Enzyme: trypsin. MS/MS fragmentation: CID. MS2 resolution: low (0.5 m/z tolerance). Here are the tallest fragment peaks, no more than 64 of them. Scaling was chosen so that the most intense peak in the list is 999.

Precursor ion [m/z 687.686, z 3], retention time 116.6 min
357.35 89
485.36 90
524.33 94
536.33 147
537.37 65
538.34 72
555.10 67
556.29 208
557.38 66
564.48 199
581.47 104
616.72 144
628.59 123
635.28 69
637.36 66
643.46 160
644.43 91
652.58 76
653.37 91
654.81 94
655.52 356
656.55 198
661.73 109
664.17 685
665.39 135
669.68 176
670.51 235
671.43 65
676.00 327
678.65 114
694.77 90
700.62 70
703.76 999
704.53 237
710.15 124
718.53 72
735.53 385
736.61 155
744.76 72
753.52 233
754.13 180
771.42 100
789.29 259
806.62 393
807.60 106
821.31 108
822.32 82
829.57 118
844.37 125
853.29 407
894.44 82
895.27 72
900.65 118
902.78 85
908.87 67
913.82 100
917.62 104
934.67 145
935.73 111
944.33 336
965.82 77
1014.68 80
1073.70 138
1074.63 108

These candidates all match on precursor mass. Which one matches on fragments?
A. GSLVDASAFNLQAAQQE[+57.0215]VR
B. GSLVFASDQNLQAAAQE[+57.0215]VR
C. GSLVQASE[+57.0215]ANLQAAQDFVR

Best fit: C
b and y ion matches: 3 for A, 4 for B and 20 for C.

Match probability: 90%
Ions assigned: 357.35 (b4), 485.36 (b5), 524.33 (y9^2), 536.33 (y4), 537.37 (y4 iso1), 538.34 (b6-H2O), 556.29 (b6), 557.38 (b6 iso1), 564.48 (b11^2), 581.47 (y10^2), 628.59 (b12^2), 643.46 (b7), 664.17 (b13^2), 710.15 (y12^2), 718.53 (y6-NH3), 735.53 (y6), 736.61 (y6 iso1), 753.52 (y13^2), 806.62 (y7), 807.60 (y7 iso1), 821.31 (b16^2), 829.57 (b8), 853.29 (y15^2), 900.65 (b9), 902.78 (y16^2), 917.62 (y8-NH3), 934.67 (y8), 935.73 (y8 iso1), 944.33 (b18^2), 1014.68 (b10)